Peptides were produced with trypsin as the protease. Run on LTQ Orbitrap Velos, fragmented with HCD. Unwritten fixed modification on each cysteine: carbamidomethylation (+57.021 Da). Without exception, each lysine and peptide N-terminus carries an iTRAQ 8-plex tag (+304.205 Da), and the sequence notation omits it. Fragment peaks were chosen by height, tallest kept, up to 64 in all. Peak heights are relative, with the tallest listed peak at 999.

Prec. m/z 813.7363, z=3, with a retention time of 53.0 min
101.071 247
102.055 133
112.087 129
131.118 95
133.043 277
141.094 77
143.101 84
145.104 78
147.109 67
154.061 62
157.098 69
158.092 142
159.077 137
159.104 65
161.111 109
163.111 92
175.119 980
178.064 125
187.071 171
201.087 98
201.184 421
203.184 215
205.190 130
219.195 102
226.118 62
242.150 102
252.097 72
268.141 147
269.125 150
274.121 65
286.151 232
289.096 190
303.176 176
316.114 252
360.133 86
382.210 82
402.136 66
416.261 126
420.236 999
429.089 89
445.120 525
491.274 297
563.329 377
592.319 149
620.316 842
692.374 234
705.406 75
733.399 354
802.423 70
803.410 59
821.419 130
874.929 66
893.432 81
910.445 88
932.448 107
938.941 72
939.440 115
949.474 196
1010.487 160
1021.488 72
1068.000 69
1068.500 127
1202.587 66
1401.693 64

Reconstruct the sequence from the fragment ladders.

Precursor neutral mass is 2438.187 Da (m/z 813.7363, charge state 3+).

y ions, from the C-terminus, starting at water plus a proton (19.018):
y1 175.119: +156.101 = R
y2 303.176: +128.057 = Q
y3 416.261: +113.085 = L/I
y4 563.329: +147.068 = F
y5 692.374: +129.045 = E
y6 821.419: +129.045 = E
y7 949.474: +128.055 = Q
Last y -> MH+ (whole peptide): 1489.72 = a gap (residues unknown)

Take a proton (1.007) as the start and read the b series from the N-terminus:
b1 420.236: +419.229 = D with the terminal +304.21
b2 491.274: +71.038 = A
b3 620.316: +129.042 = E
b4 733.399: +113.083 = L/I
b5 893.432: +160.033 = C(+57.02)
b6 1021.488: +128.056 = Q

The complement of y 949.474 lies 469.24 from b 1021.488: a gap (residues unknown)

Combined: DAELCQ[469.24 Da]QEEFLQR. These steps give only the mass of each gap. Each L may be isoleucine.

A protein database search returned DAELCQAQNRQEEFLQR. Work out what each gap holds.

AQNR weighs 469.240, for the gap of 469.24.
Its calculated mass is 2438.192 Da, and the precursor gives 2438.187.

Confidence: 99%
Labelled peaks: 101.071 -> immonium Q; 102.055 -> immonium E; 112.087 -> immonium R-NH3; 133.043 -> immonium C(cam); 158.092 -> y1-NH3; 175.119 -> y1; 201.087 -> internal-AE; 242.150 -> internal-LQ; 274.121 -> internal-LC; 286.151 -> y2-NH3; 289.096 -> internal-CQ; 303.176 -> y2; 360.133 -> internal-CQA; 416.261 -> y3; 420.236 -> b1; 491.274 -> b2; 563.329 -> y4; 592.319 -> a3; 620.316 -> b3; 692.374 -> y5; 705.406 -> a4; 733.399 -> b4; 803.410 -> y6-H2O; 821.419 -> y6; 893.432 -> b5; 910.445 -> y14(2+); 932.448 -> y7-NH3; 938.941 -> b13(2+); 939.440 -> b13(2+) 13C; 949.474 -> y7; 1010.487 -> y16(2+); 1021.488 -> b6; 1202.587 -> b8-H2O; 1401.693 -> y11-NH3